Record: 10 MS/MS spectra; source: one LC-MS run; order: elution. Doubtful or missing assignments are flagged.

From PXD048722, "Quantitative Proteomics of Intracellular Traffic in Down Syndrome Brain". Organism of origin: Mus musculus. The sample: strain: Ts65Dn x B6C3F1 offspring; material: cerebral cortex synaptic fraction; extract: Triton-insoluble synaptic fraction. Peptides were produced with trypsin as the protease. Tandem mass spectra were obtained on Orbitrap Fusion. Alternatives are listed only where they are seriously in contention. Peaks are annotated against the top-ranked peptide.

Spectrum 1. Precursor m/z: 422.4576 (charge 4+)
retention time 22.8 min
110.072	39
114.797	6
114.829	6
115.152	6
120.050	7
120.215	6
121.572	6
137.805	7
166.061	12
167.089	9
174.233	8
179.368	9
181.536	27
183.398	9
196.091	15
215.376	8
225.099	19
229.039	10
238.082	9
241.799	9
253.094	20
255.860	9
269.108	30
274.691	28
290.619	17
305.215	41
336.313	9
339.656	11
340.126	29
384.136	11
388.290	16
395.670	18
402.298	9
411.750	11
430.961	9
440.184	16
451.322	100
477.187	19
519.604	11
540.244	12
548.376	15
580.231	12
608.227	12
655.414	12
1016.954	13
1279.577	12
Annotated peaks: y(1) +K[TMTpro] 451.322; y(2) +P 548.376; y(2)²⁺ 274.691; b(2) +MH 269.108; b(3) +D 384.136; b(5) +SH 608.227; b(7)-H2O²⁺ 395.670; a(5) 580.231; internal-HDS 340.126; internal-HDSH 477.187; H immonium 110.072; tag ion 305.215
Matches:
#1 MHDSHLSSDEPK[TMTpro] | fair, 75%

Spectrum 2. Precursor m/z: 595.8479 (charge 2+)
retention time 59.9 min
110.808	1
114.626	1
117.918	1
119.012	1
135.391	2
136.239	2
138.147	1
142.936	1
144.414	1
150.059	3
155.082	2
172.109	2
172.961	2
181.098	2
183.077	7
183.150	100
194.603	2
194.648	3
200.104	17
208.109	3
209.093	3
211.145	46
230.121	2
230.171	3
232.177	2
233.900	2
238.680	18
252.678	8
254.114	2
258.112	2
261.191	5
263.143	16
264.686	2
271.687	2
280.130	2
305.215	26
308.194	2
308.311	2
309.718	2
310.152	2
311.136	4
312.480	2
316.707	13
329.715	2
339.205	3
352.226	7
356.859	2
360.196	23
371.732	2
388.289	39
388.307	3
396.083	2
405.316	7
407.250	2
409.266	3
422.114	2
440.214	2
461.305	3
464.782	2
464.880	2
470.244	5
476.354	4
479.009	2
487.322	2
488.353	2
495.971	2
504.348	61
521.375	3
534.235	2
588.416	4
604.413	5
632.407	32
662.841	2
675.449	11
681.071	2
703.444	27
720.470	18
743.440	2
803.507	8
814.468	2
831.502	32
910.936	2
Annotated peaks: y(1) +M 150.059; y(2) +I 263.143; y(3) +P 360.196; b(2) +K[TMTpro]A 504.348; b(3) +Q 632.407; b(4) +A 703.444; b(4)²⁺ 352.226; b(5) +Q 831.502; b(6)²⁺ +P 464.782; y(4)-H2O 470.244; b(2)-NH3 487.322; b(5)-H2O²⁺ 407.250; a(1) 405.316; a(2) 476.354; a(3) 604.413; a(4) 675.449; a(5) 803.507; internal-QPI 339.205; tag ion 305.215
Matches:
#1 K[TMTpro]AQAQPIM | fair, 70%

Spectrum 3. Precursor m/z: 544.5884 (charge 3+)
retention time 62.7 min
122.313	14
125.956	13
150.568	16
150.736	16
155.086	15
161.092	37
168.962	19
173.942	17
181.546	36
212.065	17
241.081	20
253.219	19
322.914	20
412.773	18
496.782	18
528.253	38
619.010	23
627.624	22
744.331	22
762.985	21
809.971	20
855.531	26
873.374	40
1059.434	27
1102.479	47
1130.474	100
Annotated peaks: y(2) +AA 161.092; b(5) 528.253; b(7) +SE 744.331; b(8) +E 873.374; b(10) +EG 1059.434; b(11) +A 1130.474; a(11) 1102.479
Matches:
#1 ANRADSEEEGAVELAA | good, 90%
PTMs: none; Elemental formula: C65H106N20O29

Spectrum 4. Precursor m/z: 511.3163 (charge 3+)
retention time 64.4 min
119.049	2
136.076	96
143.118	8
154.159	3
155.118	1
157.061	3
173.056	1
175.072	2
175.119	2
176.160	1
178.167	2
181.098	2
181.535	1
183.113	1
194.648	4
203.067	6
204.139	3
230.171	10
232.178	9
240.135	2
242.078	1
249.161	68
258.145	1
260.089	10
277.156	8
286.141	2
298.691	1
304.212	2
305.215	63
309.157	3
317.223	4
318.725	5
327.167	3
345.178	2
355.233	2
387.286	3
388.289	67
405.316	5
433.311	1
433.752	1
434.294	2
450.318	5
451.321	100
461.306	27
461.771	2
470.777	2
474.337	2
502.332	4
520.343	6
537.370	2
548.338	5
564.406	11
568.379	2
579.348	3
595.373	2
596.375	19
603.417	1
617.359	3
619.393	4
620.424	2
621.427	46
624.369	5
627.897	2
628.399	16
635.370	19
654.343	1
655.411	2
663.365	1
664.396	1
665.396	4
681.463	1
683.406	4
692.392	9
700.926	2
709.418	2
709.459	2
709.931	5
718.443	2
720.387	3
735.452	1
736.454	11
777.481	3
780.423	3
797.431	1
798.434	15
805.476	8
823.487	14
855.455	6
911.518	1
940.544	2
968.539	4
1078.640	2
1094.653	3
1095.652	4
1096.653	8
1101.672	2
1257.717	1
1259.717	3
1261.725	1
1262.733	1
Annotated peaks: y(1) +K[TMTpro] 451.321; y(2) +I 564.406; y(3) +G 621.427; y(4) +D 736.454; y(5) +S 823.487; y(6)²⁺ +K[TMTpro] 628.399; y(7)²⁺ +Y 709.931; b(2) +IY 277.156; b(3) +K[TMTpro] 709.459; b(3)²⁺ 355.233; b(5) +SD 911.518; b(6) +G 968.539; y(1)-H2O 433.311; y(1)-NH3 434.294; y(3)-H2O 603.417; y(4)-H2O 718.443; y(5)-H2O 805.476; y(6)-H2O²⁺ 619.393; y(7)-H2O²⁺ 700.926; a(2) 249.161; a(3) 681.463; a(6) 940.544; internal-DG 173.056; internal-SD-CO 175.072; internal-SD 203.067; internal-SDG-H2O 242.078; internal-SDG 260.089; internal-DGI 286.141; internal-K[TMTpro]S-H2O 502.332; internal-K[TMTpro]S 520.343; internal-YK[TMTpro]-CO 568.379; internal-YK[TMTpro] 596.375; internal-K[TMTpro]SD-H2O 617.359; internal-K[TMTpro]SD 635.370; internal-YK[TMTpro]S-H2O 665.396; internal-YK[TMTpro]S 683.406; internal-K[TMTpro]SDG 692.392; internal-YK[TMTpro]SD 798.434; Y immonium 136.076; tag ion 305.215
Matches:
#1 IYK[TMTpro]SDGIK[TMTpro] | firm, 99%
PTMs: a TMTpro tag on K3 and a TMTpro tag on K8; Elemental formula: C58[13C]14H120N12[15N]4O19

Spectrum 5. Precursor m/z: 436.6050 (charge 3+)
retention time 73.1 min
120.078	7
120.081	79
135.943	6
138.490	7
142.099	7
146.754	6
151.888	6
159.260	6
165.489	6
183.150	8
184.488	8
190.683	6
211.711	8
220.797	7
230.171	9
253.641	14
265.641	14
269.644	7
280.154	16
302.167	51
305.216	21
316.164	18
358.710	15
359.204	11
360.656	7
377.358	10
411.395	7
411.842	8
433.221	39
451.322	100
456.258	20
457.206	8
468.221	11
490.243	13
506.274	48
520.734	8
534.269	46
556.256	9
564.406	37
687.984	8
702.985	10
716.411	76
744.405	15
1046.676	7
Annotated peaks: y(1) +K[TMTpro] 451.322; y(2) +I 564.406; b(3) +FER 433.221; b(4) +T 534.269; b(5)²⁺ +P 316.164; b(6) +I 744.405; a(4) 506.274; a(6) 716.411; F immonium 120.081; tag ion 305.216
Matches:
#1 FERTPIIK[TMTpro] | firm, 99%
PTMs: a TMTpro tag on K8; Elemental formula: C55[13C]7H103N13[15N]2O15

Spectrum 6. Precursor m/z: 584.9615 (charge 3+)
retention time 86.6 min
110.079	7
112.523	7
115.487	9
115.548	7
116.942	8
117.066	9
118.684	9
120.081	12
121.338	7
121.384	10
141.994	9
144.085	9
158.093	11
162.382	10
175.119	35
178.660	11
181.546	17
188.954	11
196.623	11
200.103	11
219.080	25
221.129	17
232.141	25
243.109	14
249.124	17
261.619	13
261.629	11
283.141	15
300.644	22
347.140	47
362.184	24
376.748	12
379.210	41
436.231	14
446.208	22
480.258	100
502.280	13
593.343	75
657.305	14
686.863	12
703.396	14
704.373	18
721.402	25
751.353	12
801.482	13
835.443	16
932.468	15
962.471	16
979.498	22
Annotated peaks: y(1) +R 175.119; y(2) +G 232.141; y(3) +F 379.210; y(4) +T 480.258; y(5) +I 593.343; y(6) +Q 721.402; y(7) +N 835.443; y(9) +GS 979.498; b(2) +M[Oxidation]A 219.080; b(3) +Q 347.140; b(4) +V 446.208; y(1)-NH3 158.093; y(3)-NH3 362.184; y(6)-H2O 703.396; y(6)-NH3 704.373; y(9)-NH3 962.471; b(3)-CH4SO 283.141; b(7)-H2O 657.305; internal-AQ 200.103; internal-TF-CO 221.129; internal-NQ 243.109; internal-TF 249.124; F immonium 120.081
Matches:
#1 M[Oxidation]AQVATGVGSNQITFGR | firm, 99%
PTMs: oxidation on M1; Elemental formula: C73H121N23O25S

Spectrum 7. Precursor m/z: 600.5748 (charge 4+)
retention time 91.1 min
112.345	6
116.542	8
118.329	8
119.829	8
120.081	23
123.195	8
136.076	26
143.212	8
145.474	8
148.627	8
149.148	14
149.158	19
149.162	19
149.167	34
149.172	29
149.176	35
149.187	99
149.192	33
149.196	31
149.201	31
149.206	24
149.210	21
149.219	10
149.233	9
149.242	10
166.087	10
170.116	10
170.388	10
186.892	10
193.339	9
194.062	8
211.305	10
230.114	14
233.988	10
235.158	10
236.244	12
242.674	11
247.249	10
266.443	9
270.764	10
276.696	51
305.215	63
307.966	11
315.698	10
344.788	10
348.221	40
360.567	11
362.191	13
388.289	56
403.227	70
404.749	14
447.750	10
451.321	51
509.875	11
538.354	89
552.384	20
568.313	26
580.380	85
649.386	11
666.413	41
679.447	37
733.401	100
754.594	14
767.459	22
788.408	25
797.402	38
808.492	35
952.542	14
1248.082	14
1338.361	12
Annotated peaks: y(1) +K[TMTpro] 451.321; y(2) +S 538.354; y(3) +Q 666.413; y(4) +T 767.459; y(6) +NA 952.542; b(2) +K[TMTpro]F 580.380; b(3) +V 679.447; b(4) +E 808.492; b(4)²⁺ 404.749; y(3)-NH3 649.386; a(2) 552.384; F immonium 120.081; Y immonium 136.076; tag ion 305.215
Matches:
#1 K[TMTpro]FVEVM[Oxidation]TEYNATQSK[TMTpro] | good, 95%
PTMs: a TMTpro tag on K1, oxidation on M6 and a TMTpro tag on K15; Elemental formula: C94[13C]14H173N21[15N]4O33S

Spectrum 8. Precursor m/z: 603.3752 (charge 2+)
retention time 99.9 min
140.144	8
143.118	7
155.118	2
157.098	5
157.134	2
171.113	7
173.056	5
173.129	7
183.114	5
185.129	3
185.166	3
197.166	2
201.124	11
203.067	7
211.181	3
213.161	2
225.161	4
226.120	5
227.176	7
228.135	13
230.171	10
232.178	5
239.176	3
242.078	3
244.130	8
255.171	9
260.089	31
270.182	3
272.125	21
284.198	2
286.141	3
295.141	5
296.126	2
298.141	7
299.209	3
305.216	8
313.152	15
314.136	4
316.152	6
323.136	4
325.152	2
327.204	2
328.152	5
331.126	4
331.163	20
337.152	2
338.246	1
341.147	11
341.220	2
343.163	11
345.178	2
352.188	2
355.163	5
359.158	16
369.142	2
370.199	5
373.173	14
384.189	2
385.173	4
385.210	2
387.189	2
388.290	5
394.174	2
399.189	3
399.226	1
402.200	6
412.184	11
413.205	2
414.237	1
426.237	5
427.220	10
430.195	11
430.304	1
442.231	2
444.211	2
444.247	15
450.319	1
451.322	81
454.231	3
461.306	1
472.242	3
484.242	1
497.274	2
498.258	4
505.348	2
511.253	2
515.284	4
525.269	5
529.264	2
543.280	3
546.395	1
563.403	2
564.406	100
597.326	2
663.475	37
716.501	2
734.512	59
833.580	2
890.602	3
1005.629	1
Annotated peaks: y(1) +K[TMTpro] 451.322; y(2) +L 564.406; y(3) +V 663.475; y(4) +A 734.512; y(5) +V 833.580; y(6) +G 890.602; y(7) +D 1005.629; b(2) +LS 201.124; b(3) +D 316.152; b(4) +G 373.173; b(5) +V 472.242; b(6) +A 543.280; y(2)-H2O 546.395; y(4)-H2O 716.501; b(2)-H2O 183.114; b(3)-H2O 298.141; b(4)-H2O 355.163; b(5)-H2O 454.231; b(6)-H2O 525.269; a(2) 173.129; a(4) 345.178; a(5) 444.247; a(6) 515.284; internal-VA-CO 143.118; internal-GV 157.098; internal-VA 171.113; internal-DG 173.056; internal-VL-CO 185.166; internal-SD 203.067; internal-VL 213.161; internal-GVA 228.135; internal-SDG-H2O 242.078; internal-SDG 260.089; internal-VAV 270.182; internal-DGV 272.125; internal-AVL 284.198; internal-GVAV 327.204; internal-DGVA 343.163; internal-SDGV 359.158; tag ion 305.216
Matches:
#1 LSDGVAVLK[TMTpro] | firm, 99%
PTMs: a TMTpro tag on K9; Elemental formula: C48[13C]7H97N11[15N]2O16

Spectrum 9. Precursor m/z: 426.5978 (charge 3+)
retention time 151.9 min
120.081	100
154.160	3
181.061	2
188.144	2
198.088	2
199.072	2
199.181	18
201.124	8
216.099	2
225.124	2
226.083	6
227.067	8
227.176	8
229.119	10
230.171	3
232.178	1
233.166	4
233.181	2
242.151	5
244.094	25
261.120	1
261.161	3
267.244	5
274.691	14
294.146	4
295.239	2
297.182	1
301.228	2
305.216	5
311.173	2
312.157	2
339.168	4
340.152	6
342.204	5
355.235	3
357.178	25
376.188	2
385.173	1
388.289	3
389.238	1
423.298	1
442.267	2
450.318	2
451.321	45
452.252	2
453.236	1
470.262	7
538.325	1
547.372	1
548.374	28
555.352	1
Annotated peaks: y(1) +K[TMTpro] 451.321; y(2) +P 548.374; y(2)²⁺ 274.691; b(2) +LL 227.176; b(3) +Q 355.235; b(4) +D 470.262; b(4)-H2O 452.252; b(4)-NH3 453.236; a(2) 199.181; a(4) 442.267; internal-DL-CO 201.124; internal-QD-CO 216.099; internal-DL 229.119; internal-LF-CO 233.166; internal-LQ 242.151; internal-QD 244.094; internal-LF 261.161; internal-LQD 357.178; internal-DLF 376.188; F immonium 120.081; tag ion 305.216
Matches:
#1 LLQDLFPK[TMTpro] | good, 95%
PTMs: a TMTpro tag on K8; Elemental formula: C55[13C]7H101N11[15N]2O15

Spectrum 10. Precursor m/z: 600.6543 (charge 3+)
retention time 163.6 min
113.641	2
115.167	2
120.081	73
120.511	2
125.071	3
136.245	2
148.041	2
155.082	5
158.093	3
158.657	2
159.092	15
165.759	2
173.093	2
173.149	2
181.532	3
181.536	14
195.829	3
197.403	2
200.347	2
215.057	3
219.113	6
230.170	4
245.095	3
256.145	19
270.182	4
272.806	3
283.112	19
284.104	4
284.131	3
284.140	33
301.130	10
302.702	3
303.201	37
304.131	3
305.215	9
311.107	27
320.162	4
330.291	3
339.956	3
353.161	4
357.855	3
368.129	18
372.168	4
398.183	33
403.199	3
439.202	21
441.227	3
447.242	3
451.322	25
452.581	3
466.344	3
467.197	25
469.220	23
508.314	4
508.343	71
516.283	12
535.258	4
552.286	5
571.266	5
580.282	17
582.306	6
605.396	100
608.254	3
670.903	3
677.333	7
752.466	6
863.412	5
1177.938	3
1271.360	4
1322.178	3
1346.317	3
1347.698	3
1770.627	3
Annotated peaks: y(1) +K[TMTpro] 451.322; y(2) +G 508.343; y(3) +P 605.396; y(3)²⁺ 303.201; y(4) +F 752.466; b(2) +M[Oxidation]Y 311.107; b(3) +G 368.129; b(4) +V 467.197; b(5) +L 580.282; b(6) +P 677.333; b(7) +W 863.412; b(3)-CH4SO 304.131; b(4)-CH4SO 403.199; b(5)-CH4SO 516.283; a(2) 283.112; a(4) 439.202; a(5) 552.286; internal-PG 155.082; internal-AF 219.113; internal-PW-CO 256.145; internal-GVL 270.182; internal-PW 284.140; internal-WN 301.130; internal-YGV 320.162; internal-WNA 372.168; internal-PWN 398.183; internal-PWNA 469.220; F immonium 120.081; W immonium 159.092; tag ion 305.215
Matches:
#1 M[Oxidation]YGVLPWNAFPGK[TMTpro] | firm, 99%
PTMs: oxidation on M1 and a TMTpro tag on K13; Elemental formula: C80[13C]7H127N17[15N]2O20S